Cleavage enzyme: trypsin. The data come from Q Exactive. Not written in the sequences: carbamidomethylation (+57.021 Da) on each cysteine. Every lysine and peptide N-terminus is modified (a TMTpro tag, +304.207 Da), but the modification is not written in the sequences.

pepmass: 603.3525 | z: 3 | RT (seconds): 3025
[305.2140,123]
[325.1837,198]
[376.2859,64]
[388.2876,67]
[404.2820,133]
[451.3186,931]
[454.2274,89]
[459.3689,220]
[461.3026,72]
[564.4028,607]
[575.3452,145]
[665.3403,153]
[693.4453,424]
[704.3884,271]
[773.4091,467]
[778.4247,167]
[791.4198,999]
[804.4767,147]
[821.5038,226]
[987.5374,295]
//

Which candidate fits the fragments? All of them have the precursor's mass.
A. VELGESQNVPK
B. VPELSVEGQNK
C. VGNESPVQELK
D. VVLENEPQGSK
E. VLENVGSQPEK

Choice C (VGNESPVQELK).

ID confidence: very high
Peak labels: 305.2140 tag ion; 325.1837 internal PVQ; 376.2859 a1; 404.2820 b1; 451.3186 y1; 454.2274 internal PVQE; 461.3026 b2; 564.4028 y2; 575.3452 b3; 693.4453 y3; 704.3884 b4; 773.4091 b5-18; 791.4198 b5; 804.4767 y4-17; 821.5038 y4; 987.5374 b7